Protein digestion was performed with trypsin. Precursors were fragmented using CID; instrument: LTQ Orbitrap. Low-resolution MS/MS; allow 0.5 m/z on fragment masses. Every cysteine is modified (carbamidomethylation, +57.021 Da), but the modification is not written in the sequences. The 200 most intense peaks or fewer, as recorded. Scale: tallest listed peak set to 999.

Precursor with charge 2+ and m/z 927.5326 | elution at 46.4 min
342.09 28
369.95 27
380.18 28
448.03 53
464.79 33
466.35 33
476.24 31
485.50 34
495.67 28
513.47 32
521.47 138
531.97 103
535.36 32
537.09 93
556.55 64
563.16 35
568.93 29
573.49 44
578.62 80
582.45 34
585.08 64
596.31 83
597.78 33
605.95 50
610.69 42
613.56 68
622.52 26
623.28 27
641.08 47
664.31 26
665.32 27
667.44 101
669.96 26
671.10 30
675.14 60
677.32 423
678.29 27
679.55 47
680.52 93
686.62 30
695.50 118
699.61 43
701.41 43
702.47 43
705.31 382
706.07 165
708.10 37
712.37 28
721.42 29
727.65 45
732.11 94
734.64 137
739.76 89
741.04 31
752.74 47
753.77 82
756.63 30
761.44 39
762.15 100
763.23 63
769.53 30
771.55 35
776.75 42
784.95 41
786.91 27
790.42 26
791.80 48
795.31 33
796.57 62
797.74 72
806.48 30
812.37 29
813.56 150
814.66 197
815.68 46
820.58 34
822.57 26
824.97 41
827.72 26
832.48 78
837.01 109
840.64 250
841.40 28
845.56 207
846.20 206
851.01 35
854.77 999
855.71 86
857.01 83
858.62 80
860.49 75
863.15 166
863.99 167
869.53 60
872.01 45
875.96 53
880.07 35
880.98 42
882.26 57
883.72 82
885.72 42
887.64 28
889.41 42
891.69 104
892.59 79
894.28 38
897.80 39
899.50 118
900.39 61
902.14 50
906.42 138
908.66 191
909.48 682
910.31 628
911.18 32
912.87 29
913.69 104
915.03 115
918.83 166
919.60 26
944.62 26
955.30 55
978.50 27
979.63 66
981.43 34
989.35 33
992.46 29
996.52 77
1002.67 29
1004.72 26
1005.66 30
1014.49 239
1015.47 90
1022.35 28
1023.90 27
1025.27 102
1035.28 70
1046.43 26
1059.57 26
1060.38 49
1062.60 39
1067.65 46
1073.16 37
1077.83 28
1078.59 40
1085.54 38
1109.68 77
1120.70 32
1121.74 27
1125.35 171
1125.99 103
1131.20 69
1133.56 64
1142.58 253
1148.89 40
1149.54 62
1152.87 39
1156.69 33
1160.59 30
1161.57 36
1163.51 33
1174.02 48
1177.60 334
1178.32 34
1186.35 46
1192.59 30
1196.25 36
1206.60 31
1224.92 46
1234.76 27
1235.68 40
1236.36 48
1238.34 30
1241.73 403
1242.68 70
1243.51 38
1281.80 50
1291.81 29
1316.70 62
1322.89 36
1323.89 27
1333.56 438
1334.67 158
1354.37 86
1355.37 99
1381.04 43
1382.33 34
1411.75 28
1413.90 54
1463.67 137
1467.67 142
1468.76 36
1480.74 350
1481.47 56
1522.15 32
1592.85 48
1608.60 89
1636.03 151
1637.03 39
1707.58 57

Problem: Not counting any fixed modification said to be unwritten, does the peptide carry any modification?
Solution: No, none to report.

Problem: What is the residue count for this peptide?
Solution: It has 17 residues.

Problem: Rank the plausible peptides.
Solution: NNGTLLVQSLHGVFKVK
Estimated probability: 0.99

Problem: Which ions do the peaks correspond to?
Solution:
521.47  y4+
596.31  b6-NH3+
667.44  b13++
677.32  y6+
678.29  y6+ isotope
695.50  b7-NH3+
712.37  b7+
734.64  y13++
813.56  y15++
814.66  y7+
815.68  y7+ isotope
840.64  b8+
854.77  b16++
909.48  b9-H2O+
996.52  y9-H2O+
1014.49  y9+
1015.47  y9+ isotope
1142.58  y10+
1177.60  b11+
1241.73  y11+
1242.68  y11+ isotope
1333.56  b13+
1334.67  b13+ isotope
1463.67  b14-NH3+
1467.67  y13+
1468.76  y13+ isotope
1480.74  b14+